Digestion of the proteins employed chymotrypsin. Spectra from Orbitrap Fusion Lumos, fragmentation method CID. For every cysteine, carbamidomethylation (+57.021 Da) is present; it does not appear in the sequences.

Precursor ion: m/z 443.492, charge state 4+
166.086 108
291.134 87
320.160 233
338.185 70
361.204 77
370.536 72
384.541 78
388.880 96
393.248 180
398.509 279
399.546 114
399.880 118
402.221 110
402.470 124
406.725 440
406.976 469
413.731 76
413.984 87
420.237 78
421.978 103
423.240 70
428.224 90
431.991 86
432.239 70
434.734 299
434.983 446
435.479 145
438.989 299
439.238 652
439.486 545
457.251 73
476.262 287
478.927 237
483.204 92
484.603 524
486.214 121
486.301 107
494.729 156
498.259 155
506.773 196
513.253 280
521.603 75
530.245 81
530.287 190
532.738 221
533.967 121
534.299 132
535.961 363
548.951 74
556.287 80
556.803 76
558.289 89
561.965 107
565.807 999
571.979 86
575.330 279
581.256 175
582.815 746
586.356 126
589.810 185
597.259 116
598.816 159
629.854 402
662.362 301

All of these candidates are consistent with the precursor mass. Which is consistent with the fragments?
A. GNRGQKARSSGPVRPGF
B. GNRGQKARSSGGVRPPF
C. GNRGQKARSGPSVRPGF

Candidate C. Matching b and y ions: 15 for A, 9 for B and 19 for C.

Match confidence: confident
Peaks accounted for: 166.086 y1, 320.160 y3, 476.262 y4, 575.330 y5, 662.362 y6, 530.287 y10^2, 565.807 y11^2, 629.854 y12^2, 420.237 y12^3, 533.967 y15^3, 571.979 y16^3, 513.253 b5, 506.773 b10^2, 338.185 b10^3, 370.536 b11^3, 598.816 b12^2, 399.546 b12^3, 484.603 b14^3, 535.961 b16^3, 556.803 y11-H2O^2, 498.259 b10-NH3^2, 589.810 b12-H2O^2, 438.989 p-H2O^4, 439.238 p-NH3^4, 399.880 b12^3 13C, 439.486 p-NH3^4 13C, 534.299 y15^3 13C